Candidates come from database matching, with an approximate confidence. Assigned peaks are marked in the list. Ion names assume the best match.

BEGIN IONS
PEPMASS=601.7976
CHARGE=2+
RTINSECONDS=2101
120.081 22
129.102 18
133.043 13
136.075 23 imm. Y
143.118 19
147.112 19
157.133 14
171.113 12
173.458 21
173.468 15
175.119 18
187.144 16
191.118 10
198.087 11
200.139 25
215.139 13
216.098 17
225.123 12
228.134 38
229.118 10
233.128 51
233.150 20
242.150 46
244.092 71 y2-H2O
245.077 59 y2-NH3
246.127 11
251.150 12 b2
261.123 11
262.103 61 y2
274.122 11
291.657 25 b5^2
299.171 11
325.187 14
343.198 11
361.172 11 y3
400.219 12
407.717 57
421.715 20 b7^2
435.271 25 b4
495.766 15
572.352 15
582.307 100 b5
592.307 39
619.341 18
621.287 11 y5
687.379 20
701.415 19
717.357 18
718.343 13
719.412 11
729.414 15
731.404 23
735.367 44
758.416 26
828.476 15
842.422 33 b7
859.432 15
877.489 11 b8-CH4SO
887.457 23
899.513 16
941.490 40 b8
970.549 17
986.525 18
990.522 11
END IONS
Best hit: HIALM[+15.9949]PYVQD [98%]
Modified residues: oxidation on M5
Intensity explained: 34%
Bond coverage: 5 of 9
Residues the ladder does not order: H1-I2, A3-L4, P6-Y7, Q9-D10

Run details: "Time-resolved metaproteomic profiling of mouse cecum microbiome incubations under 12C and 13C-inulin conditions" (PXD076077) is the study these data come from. Digestion enzyme: trypsin. Instrument: Orbitrap Fusion (fragmentation by HCD).